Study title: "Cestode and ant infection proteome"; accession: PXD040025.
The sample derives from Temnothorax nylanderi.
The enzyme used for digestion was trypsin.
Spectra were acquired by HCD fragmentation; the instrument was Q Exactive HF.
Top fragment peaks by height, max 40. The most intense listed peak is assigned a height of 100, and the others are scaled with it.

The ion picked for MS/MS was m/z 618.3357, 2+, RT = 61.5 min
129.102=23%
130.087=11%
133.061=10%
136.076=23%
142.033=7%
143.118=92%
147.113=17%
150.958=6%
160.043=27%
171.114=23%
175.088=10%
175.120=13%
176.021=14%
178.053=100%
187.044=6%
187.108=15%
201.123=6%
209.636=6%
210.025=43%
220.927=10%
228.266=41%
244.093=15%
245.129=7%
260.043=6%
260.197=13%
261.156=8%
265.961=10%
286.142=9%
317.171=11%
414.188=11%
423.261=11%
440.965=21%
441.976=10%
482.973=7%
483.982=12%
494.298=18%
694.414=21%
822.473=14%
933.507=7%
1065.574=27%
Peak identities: 147.113: y1 +K, 260.197: y2 +L, 423.261: y3 +Y, 494.298: y4 +A, 694.414: y6 +SL, 822.473: y7 +Q, 171.114: b2 +AV, 286.142: b3 +D, 129.102: y1-H2O, 130.087: y1-NH3, 933.507: y8-NH3, 143.118: a2, 136.076: immonium Y
Best hit: AVDQQSLAYLK [99%]
Matched intensity: 38%; Bond coverage: 8 of 10; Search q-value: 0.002; Termini: one end was not made by the enzyme; Order not shown by the fragments: A1-V2, S6-L7